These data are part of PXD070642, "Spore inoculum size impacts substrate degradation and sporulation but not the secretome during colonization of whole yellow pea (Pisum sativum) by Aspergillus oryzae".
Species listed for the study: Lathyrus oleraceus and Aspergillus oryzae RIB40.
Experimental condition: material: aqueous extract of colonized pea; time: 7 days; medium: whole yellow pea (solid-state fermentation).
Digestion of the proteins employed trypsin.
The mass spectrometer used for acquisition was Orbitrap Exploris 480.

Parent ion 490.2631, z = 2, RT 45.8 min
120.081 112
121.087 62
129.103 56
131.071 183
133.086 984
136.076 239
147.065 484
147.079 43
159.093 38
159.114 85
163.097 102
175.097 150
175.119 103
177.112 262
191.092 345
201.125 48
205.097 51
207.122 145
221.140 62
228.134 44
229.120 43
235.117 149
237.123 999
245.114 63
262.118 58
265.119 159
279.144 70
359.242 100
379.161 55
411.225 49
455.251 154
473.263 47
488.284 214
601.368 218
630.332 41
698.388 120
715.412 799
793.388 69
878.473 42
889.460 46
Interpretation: TYNLEALR (99%)
Molecular formula: C43H70N12O14 | Theoretical neutral mass: 978.5134 Da | Cleavages seen: 6 of 7 | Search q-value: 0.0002 | Source protein: DNA, SC111 (AO090701000336, Q2U8Q4) | Precursor neutral mass: 978.512 Da
What each peak is:
175.119 y(1)
359.242 y(3)
488.284 y(4)
601.368 y(5)
715.412 y(6)
878.473 y(7)
265.119 b(2)
379.161 b(3)
698.388 y(6)-NH3
237.123 a(2)
228.134 int(NL)
136.076 imm Y